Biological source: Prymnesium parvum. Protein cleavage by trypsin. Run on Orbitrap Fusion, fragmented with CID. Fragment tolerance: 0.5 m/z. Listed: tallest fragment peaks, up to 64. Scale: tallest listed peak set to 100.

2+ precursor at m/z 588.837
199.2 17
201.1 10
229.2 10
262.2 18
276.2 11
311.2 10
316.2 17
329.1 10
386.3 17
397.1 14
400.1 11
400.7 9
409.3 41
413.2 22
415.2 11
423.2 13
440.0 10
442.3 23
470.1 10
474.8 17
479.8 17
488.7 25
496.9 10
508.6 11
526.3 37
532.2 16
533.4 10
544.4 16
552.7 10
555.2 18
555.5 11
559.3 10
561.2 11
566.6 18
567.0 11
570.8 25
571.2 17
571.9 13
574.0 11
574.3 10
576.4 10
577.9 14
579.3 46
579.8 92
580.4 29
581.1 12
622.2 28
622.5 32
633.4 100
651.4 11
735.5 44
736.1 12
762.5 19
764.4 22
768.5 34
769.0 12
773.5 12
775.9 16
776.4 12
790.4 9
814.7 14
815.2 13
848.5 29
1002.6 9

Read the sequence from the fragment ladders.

The 2+ precursor at m/z 588.837 corresponds to a neutral mass of 1175.659 Da.

With water plus a proton (19.018) as the starting point, the y ladder from the C-terminus reads:
y2 262.2: +243.2 = a gap consistent with D + K/Q, or E + N, or G + W, or R + S
y3 409.3: +147.1 = F
y5 622.5: +213.2 = a gap consistent with G + R, or N + V
y6 735.5: +113.0 = L/I
y7 848.5: +113.0 = L/I
Mass difference, last y ion to MH+: 328.2 = a gap, not read here

We read the b series from the N-terminus, starting from a proton (1.007):
b2 201.1: +200.1 = a gap consistent with A + E, or L/I + S, or T + V
b3 329.1: +128.0 = K/Q
b4 442.3: +113.2 = L/I
b5 555.5: +113.2 = L/I
b7 768.5: +213.0 = a gap consistent with G + R, or N + V
b9 1002.6: +234.1 = a gap consistent with A + Y, or F + S, or H + P, or M(+15.99) + S
Final b -> MH+ less water: 156.1 = R

b 1002.6 plus y 262.2 differs from the neutral mass plus two protons by 87.1 = S

Partial sequence: <200.1>(K/Q)LL<213.0>FSR. Leu and Ile weigh the same, so both are written L.

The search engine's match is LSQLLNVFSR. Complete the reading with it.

- LS: calculated 200.116, observed 200.1
- NV: calculated 213.111, observed 213.0
Calculated mass 1175.666 Da; observed 1175.659 Da.

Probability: 99%
Fragment annotation: {"201.1": "b2", "262.2": "y2", "311.2": "b3-H2O", "329.1": "b3", "409.3": "y3", "442.3": "b4", "555.5": "b5", "579.8": "precursor-H2O++", "622.5": "y5", "651.4": "b6-H2O", "735.5": "y6", "768.5": "b7", "848.5": "y7", "1002.6": "b9"}